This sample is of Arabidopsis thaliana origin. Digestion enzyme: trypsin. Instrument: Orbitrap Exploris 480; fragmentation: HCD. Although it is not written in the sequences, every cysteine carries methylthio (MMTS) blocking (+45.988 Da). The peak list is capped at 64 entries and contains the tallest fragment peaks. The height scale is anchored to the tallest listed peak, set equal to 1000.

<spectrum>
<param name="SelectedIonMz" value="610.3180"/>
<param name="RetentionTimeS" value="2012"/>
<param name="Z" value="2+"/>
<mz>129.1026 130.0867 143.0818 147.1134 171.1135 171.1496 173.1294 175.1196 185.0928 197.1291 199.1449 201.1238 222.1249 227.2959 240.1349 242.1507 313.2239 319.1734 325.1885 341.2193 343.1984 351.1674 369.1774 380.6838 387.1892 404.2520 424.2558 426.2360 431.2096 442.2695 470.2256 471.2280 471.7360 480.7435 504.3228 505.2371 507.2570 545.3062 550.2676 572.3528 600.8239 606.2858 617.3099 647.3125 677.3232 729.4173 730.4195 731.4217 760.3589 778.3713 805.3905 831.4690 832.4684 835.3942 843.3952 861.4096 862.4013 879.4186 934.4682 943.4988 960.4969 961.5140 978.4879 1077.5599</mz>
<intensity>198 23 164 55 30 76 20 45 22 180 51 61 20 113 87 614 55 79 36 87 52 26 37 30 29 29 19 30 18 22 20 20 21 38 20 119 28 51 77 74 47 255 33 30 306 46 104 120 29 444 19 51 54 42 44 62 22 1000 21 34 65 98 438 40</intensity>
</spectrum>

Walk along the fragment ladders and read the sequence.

The precursor m/z of 610.3180 at charge 2+ translates to a neutral mass of 1218.621 Da.

In the y series, reading runs from the C-terminus and begins at water plus a proton (19.018):
y1 175.1196: +156.1018 = R
y3 319.1734: +144.0538 = a gap that could be G + S
y ion 505.2371: +186.0637 = a gap that could be W, or A + D, or E + G
y ion 606.2858: +101.0487 = T
y ion 677.3232: +71.0374 = A
y ion 778.3713: +101.0481 = T
y ion 879.4186: +101.0473 = T
y ion 978.4879: +99.0693 = V
y ion 1077.5599: +99.0720 = V
The gap from the last y ion to the whole peptide (MH+) is 142.07, which corresponds to a mass that would fit A + A

b ladder (N-terminus first), start = proton (1.007):
b2 143.0818: +142.0745 = a mass that would fit A + A
b3 242.1507: +99.0689 = V
b4 341.2193: +99.0686 = V
b5 442.2695: +101.0502 = T

These singly charged ions give only part of the sequence: <142.0745>VVTTAT<186.0637><144.0538>R.

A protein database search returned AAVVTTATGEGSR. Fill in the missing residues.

The gap of 142.0745 is AA, calculated 142.074.
The gap of 186.0637 is GE, calculated 186.064.
The gap of 144.0538 is GS, calculated 144.053.
Its calculated mass is 1218.620 Da, and the precursor gives 1218.621.

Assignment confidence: very strong, 99%
Ion assignments: 143.0818 is b2, 171.1135 is internal AV, 171.1496 is internal VV-CO, 173.1294 is internal VT-CO, 175.1196 is y1, 199.1449 is internal VV, 201.1238 is internal VT, 242.1507 is b3, 313.2239 is a4, 319.1734 is y3, 341.2193 is b4, 380.6838 is y8-H2O²⁺, 424.2558 is b5-H2O, 431.2096 is y9-H2O²⁺, 442.2695 is b5, 480.7435 is y10-H2O²⁺, 505.2371 is y5, 606.2858 is y6, 677.3232 is y7, 760.3589 is y8-H2O, 778.3713 is y8, 861.4096 is y9-H2O, 879.4186 is y9, 978.4879 is y10, 1077.5599 is y11